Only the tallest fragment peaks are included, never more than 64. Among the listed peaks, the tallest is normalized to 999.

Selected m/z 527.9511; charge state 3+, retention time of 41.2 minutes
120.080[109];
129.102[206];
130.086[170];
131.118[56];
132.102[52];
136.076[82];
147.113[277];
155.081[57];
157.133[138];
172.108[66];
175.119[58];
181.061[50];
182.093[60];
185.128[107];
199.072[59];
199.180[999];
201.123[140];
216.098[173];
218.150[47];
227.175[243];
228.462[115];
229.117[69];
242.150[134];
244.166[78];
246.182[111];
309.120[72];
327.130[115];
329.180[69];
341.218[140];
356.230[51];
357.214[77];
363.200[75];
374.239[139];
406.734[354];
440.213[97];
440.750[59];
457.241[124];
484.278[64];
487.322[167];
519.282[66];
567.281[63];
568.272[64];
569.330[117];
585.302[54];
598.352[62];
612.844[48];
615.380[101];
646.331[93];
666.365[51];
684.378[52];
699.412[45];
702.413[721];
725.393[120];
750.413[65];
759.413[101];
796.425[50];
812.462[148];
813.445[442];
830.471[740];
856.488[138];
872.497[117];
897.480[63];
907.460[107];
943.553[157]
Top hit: VEESPLEKVETPPK, highly likely
Mods: none | Molecular formula: C70H116N16O25 | Monoisotopic mass: 1580.8298 Da | Precursor error: +1.1 ppm | Bonds covered: 6 of 13 | Species: Homo sapiens | Measured neutral mass: 1580.831 Da | Stretches of unproven order: V1-E2, P5-T11
Peak annotations:
mz,ion
129.102,y1-H2O
130.086,y1-NH3
147.113,y1
201.123,a2
229.117,b2
244.166,y2
341.218,y3
569.330,y10²⁺
612.844,y11²⁺
Looks chimeric with: LLQSQLQVK/2 at m/z 528.82, with b2 227.175, y2 246.182, y3 374.239, y4 487.322, y5 615.380, y6 702.413, y7 830.471, y8 943.553

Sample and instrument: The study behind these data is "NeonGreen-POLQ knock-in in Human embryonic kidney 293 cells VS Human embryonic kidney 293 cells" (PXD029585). The sample derives from Homo sapiens. The protease here was trypsin. Instrument: Orbitrap Exploris 480 (fragmentation by HCD).